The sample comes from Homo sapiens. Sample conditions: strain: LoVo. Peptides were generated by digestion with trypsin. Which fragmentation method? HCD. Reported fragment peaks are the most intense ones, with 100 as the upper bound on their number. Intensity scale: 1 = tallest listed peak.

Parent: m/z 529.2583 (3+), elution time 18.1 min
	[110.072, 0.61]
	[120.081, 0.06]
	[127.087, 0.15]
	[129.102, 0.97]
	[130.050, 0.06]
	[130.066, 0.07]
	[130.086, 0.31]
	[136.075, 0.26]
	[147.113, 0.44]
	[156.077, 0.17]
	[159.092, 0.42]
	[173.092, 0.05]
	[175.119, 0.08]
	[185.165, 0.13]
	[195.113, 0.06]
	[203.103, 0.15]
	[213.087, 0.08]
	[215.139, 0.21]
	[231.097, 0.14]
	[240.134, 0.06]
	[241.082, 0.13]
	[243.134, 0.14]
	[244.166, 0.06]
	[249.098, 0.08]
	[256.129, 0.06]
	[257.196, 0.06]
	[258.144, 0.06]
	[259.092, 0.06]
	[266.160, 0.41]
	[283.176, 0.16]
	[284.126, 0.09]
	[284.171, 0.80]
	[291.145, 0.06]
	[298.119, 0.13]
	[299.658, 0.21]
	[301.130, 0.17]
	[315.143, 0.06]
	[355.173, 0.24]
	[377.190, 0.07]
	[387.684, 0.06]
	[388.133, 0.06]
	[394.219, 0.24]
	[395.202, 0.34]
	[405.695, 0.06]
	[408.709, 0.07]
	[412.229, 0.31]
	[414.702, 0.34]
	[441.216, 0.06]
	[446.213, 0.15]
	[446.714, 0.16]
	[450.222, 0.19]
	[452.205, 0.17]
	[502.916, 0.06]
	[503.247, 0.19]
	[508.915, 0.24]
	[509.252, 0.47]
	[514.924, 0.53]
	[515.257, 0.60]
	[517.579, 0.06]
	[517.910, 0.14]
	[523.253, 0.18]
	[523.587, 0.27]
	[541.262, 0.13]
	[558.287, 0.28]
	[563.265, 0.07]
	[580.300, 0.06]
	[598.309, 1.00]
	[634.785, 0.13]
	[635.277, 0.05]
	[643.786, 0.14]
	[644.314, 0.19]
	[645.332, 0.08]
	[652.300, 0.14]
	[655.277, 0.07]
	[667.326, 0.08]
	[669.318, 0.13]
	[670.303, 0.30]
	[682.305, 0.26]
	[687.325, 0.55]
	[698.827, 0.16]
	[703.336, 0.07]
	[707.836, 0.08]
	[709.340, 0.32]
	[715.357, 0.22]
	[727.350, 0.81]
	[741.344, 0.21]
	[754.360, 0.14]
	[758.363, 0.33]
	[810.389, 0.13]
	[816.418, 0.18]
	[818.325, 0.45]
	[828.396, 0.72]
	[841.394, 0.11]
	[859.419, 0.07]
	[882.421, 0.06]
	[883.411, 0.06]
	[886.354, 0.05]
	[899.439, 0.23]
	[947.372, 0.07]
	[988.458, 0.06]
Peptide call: [Carbamyl]-KKEEEATEWQHK, probability 99%
Elemental formula: C68H104N20O24 | Bond coverage: 10 of 11 | Protein: Radixin (RDX, P35241) | Protein positions: 437-448 | Species: Homo sapiens | Precursor neutral mass: 1584.753 Da | Residues whose order the peaks leave open: none
Labelled peaks: y1 at 147.11, y2 at 284.17, y3 at 412.23, y4 at 598.31, y4++ at 299.66, y5 at 727.35, y6 at 828.40, y6++ at 414.70, y7 at 899.44, y7++ at 450.22, y10++ at 643.79, y11++ at 707.84, b4 at 558.29, b5 at 687.33, b6 at 758.36, b7 at 859.42, b8 at 988.46, y1-H2O at 129.10, y1-NH3 at 130.09, y2-H2O at 266.16, y3-H2O at 394.22, y3-NH3 at 395.20, y4-H2O at 580.30, y4-NH3++ at 291.15, y5-H2O at 709.34, y5-H2O++ at 355.17, y6-H2O at 810.39, y6-H2O++ at 405.70, y7-H2O++ at 441.22, y10-H2O++ at 634.79, y10-NH3++ at 635.28, y11-H2O++ at 698.83, b2-NH3 at 283.18, b4-NH3 at 541.26, b5-H2O at 669.32, b5-NH3 at 670.30, b6-NH3 at 741.34, precursor-H2O+++ at 523.25, precursor-NH3+++ at 523.59, internal-AT at 173.09, internal-TE-CO at 203.10, internal-TE-H2O at 213.09, internal-TE at 231.10, internal-KE-H2O at 240.13, internal-EE-H2O at 241.08, internal-KE at 258.14, internal-EE at 259.09, internal-WQ at 315.14, internal-EEE at 388.13, internal-WQH at 452.21, imm(H) at 110.07, imm(W) at 159.09